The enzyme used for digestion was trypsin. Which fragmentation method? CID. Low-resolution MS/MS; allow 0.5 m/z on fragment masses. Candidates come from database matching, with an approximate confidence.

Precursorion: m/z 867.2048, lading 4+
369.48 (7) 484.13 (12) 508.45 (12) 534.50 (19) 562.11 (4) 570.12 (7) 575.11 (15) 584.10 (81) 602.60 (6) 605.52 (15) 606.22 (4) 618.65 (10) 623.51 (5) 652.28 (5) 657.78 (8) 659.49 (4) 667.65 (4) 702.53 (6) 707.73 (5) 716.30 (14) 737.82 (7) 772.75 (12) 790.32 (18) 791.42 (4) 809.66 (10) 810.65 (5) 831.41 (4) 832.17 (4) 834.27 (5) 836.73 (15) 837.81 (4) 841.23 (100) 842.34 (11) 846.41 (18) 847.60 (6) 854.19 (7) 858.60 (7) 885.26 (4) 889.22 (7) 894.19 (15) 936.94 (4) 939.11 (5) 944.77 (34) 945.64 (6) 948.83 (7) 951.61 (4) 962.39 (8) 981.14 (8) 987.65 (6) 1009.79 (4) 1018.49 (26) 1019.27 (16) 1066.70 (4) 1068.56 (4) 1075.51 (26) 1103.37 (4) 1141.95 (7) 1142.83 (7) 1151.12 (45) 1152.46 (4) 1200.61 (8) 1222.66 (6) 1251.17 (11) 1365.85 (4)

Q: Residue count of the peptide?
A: 22 amino acid residues.

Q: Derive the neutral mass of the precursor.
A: 3464.790 Da. Working: subtract the proton mass 1.00728 from the m/z, then multiply by 4.

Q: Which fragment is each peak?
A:
ion	m/z
y(2)	508.45
y(3)	623.51
y(4)	809.66
y(10) 2+	772.75
y(12) 2+	836.73
y(13) 2+	894.19
y(14) 2+	944.77
y(16) 2+	1075.51
b(3) 2+	484.13
b(4) 2+	534.50
b(5) 2+	584.10
b(6) 2+	659.49
b(8) 2+	790.32
b(5)-H2O 2+	575.11
b(7) 2+ or y(9) 2+	716.30
b(13) 2+ or y(15) 2+	1018.49

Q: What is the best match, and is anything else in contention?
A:
  (tmtpro)-K(tmtpro)TQTVC(triox)NFTDGALVQHQEWDGK(tmtpro) (prob. 85%)

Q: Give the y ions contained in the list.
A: y2, y3, y4, y10, y12, y13, y14 and y16.

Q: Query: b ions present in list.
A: b3, b4, b5, b6 and b8.

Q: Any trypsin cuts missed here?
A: Missed after K1; count 1.